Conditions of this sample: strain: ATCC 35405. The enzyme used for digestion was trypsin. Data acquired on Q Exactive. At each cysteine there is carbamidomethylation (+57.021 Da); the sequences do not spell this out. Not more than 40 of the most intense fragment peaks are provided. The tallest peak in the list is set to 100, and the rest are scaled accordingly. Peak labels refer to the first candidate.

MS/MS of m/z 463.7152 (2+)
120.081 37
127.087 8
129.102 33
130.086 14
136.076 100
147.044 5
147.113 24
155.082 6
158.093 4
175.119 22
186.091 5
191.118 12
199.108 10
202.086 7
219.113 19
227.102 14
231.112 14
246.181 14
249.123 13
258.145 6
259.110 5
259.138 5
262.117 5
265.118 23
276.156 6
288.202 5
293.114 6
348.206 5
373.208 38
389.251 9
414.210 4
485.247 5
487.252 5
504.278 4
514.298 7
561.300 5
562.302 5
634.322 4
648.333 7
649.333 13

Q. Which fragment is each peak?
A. {"y(1)": 147.113, "y(2)": 276.156, "y(3)": 373.208, "y(4)": 487.252, "y(5)": 634.322, "b(2)": 293.114, "y(1)-H2O": 129.102, "y(1)-NH3": 130.086, "y(2)-H2O": 258.145, "a(2)": 265.118, "int(PE-CO)": 199.108, "int(PE)": 227.102, "int(FN)": 262.117, "immonium F": 120.081, "immonium Y": 136.076}

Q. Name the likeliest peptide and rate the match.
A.
1. YEFNPEK: secure, 99%
Probably mixed in: EFSGDLTR [z=2] - y(1) 175.119, y(3) 389.251, y(4) 504.278, y(5) 561.300, y(6) 648.333